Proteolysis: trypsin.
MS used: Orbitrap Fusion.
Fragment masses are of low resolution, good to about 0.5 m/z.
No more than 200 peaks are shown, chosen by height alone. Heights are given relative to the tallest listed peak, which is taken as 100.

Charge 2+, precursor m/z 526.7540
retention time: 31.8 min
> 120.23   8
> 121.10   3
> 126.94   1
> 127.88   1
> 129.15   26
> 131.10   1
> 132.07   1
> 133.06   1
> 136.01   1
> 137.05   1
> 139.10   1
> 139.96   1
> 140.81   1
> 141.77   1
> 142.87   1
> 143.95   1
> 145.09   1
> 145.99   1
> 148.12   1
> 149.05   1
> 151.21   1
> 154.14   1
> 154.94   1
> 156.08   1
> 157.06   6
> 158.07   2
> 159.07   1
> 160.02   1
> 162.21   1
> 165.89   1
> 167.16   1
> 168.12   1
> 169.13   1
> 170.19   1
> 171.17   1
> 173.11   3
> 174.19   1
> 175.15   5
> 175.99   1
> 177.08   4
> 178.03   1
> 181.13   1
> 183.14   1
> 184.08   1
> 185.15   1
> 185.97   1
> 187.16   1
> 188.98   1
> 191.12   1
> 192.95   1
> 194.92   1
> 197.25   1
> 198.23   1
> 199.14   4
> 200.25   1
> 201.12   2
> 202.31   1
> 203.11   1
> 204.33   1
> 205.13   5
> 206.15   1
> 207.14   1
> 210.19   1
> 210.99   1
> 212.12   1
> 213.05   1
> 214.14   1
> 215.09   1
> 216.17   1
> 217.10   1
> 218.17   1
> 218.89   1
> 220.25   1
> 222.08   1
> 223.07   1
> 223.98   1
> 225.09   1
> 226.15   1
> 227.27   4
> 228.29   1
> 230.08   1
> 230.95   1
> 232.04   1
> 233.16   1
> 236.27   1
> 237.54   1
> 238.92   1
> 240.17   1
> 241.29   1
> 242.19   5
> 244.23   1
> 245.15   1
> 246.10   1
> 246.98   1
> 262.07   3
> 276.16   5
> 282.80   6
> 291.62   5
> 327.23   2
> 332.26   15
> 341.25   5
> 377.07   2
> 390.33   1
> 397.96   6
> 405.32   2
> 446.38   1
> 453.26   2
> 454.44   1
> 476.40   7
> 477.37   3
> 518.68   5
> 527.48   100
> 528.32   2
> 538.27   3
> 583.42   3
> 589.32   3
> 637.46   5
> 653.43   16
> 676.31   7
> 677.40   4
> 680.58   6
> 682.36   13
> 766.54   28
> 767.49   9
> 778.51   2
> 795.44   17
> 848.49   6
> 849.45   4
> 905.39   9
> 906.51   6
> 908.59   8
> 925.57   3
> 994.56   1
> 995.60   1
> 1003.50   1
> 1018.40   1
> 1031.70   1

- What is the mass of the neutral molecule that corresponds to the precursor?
  1051.493 Da; that is (m/z − 1.00728) times 2.

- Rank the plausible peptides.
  {"FGGDSLAETR": "99%"}

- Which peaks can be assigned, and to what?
  - 157.06: y(1)-H2O
- 175.15: y(1)
- 177.08: a(2)
- 187.16: b(2)-H2O
- 205.13: b(2)
- 262.07: b(3)
- 276.16: y(2)
- 377.07: b(4)
- 405.32: y(3)
- 453.26: y(9) 2+
- 476.40: y(4)
- 589.32: y(5)
- 676.31: y(6)
- 848.49: y(8)
- 905.39: y(9)
- 906.51: y(9) 13C

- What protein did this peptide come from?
  Chorismate synthase (aroC, A0QWQ9), residues 369 to 378.

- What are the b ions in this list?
  b2, b3 and b4.